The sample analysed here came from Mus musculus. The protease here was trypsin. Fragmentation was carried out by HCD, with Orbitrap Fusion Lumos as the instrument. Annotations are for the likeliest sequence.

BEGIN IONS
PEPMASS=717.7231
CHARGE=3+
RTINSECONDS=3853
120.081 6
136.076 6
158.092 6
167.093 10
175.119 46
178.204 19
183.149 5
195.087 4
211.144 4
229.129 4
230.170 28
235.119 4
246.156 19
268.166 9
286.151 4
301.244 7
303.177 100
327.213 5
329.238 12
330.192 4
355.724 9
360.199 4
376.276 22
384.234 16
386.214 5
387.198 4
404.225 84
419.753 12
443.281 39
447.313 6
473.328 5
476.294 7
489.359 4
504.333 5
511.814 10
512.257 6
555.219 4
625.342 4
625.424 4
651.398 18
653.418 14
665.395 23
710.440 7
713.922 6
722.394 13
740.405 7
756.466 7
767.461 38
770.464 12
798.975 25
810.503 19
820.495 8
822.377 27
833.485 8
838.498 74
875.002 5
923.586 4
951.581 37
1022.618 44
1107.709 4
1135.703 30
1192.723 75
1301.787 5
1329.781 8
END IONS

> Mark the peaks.
158.092	y1-NH3
167.093	int. GH-CO
175.119	y1
183.149	int. PL-CO
195.087	int. GH
211.144	int. PL
229.129	y2-NH3
230.170	cleaved tag
235.119	int. HP
246.156	y2
268.166	int. PLG
286.151	y3-NH3
301.244	a1
303.177	y3
329.238	b1
386.214	y4-H2O
387.198	y4-NH3
404.225	y4
443.281	b2
555.219	y5
625.424	a4
653.418	b4
665.395	b12^2
710.440	b5
713.922	b13^2
767.461	b6
770.464	b14^2
798.975	b15^2
810.503	a7
820.495	b7-H2O
822.377	y8
838.498	b7
923.586	a8
951.581	b8
1022.618	b9
1107.709	a10
1135.703	b10
1192.723	b11
1301.787	a12
1329.781	b12

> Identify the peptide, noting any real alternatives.
(tmt)-VNPLGGAIALGHPLGC(triox)TGAR - 0.90